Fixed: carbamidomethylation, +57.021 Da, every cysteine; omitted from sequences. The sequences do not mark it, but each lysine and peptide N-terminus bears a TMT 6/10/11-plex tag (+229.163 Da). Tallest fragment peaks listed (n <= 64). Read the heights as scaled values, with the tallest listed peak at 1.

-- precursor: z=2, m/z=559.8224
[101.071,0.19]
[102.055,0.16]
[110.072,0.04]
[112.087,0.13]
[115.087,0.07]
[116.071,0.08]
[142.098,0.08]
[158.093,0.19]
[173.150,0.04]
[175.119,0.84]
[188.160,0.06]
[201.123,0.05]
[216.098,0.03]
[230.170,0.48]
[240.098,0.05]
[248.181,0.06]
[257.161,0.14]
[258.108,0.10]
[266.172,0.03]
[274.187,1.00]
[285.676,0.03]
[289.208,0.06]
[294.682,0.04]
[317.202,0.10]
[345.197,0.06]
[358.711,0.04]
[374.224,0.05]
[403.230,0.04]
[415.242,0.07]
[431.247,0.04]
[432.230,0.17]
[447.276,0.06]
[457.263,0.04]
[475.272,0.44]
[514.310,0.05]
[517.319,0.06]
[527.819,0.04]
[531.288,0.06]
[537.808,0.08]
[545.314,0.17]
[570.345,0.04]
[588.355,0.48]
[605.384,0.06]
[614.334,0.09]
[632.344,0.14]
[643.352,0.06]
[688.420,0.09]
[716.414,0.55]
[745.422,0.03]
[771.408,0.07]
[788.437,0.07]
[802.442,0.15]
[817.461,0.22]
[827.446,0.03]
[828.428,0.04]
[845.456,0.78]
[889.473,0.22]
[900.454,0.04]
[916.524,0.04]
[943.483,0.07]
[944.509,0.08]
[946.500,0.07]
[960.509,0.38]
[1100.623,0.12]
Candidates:
  SGTIQEVR | 99%
PTMs: only the fixed ones | Elemental formula: C44[13C]4H84N13[15N]O16 | Theoretical neutral mass: 1117.6294 Da | Backbone bonds with an ion: 7 of 7 | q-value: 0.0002 | From protein: Small ribosomal subunit protein bS21 (rpsU, P66520) | Taxon: Staphylococcus aureus | Neutral mass: 1117.630 Da
Marked peaks: {"y2": 274.19, "y1": 175.12, "b6": 845.46, "b5": 716.41, "tag ion": 230.17, "b4": 588.36, "b3": 475.27, "a6": 817.46, "Q immonium": 101.07, "y1-NH3": 158.09, "E immonium": 102.06, "y7": 802.44, "y2-NH3": 257.16, "R-NH3 immonium": 112.09, "b1": 317.20, "internal-QE": 258.11, "a5": 688.42, "y4": 531.29, "a3": 447.28, "a1": 289.21, "internal-QE-H2O": 240.10, "b2": 374.22, "b3-H2O": 457.26, "b6-NH3": 828.43, "b4-H2O": 570.35, "y3": 403.23, "b6-H2O": 827.45, "y6": 745.42}

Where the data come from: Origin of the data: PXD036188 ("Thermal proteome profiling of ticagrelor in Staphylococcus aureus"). The sample analysed here came from Staphylococcus aureus. Cells or lysate treated with ticagrelor doses, heated across a temperature range; soluble protein collected, processed by modified SP3, trypsin-digested, TMT-labelled, analysed by shotgun LC-MS/MS on a Q Exactive Orbitrap. Experimental condition: tmt mix: ticagrelor doses and temperatures (2D thermal proteome profiling). The digest was prepared with trypsin. Acquisition was done on Q Exactive.